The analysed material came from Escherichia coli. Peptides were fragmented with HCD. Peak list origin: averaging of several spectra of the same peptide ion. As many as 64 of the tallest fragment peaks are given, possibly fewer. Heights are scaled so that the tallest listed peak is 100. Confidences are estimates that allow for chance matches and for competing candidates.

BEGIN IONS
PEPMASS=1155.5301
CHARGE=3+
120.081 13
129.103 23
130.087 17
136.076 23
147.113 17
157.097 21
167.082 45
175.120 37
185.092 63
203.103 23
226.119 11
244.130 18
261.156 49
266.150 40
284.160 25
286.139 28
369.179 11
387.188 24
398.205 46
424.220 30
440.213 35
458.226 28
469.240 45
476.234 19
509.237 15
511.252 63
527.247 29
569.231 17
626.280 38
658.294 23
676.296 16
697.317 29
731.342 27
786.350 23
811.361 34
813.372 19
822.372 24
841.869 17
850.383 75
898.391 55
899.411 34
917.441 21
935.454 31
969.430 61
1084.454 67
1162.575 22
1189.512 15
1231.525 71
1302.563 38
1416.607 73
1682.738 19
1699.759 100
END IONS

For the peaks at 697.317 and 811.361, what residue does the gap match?
Difference 114.044, in line with asparagine (N) (residue mass 114.043).

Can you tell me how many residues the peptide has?
Residue count: 33.

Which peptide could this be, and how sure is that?
1. TTTTASMQINLNSSDSLPSVNAFDASNADSYNK	high, 99%

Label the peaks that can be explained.
y16: 1699.76
y16^2: 850.38
y13: 1416.61
y11: 1231.53
y10: 1084.45
y4: 511.25
b2-18: 185.09
y9: 969.43
y8: 898.39
y2: 261.16
int(PSVN): 398.21
int(PSVNA): 469.24
int(PSV-18): 266.15
y5: 626.28
y12: 1302.56
y7: 811.36
b9: 935.45
y3: 424.22
y6: 697.32
b3-18: 286.14
b5-18: 458.23
int(PSV): 284.16
b4-18: 387.19
b8: 822.37
b2: 203.10
y1-18: 129.10
imm. Y: 136.08
b11: 1162.58
b9-18: 917.44
y16-17: 1682.74
b5: 476.23
y2-17: 244.13
y1: 147.11
y16-17^2: 841.87
y1-17: 130.09
b7-18: 676.30
imm. F: 120.08

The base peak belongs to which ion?
The ion at m/z 1699.759 is y16, corresponding to the last 16 residues (PSVNAFDASNADSYNK), charge 1+.

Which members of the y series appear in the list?
y1, y2, y3, y4, y5, y6, y7, y8, y9, y10, y11, y12, y13 and y16.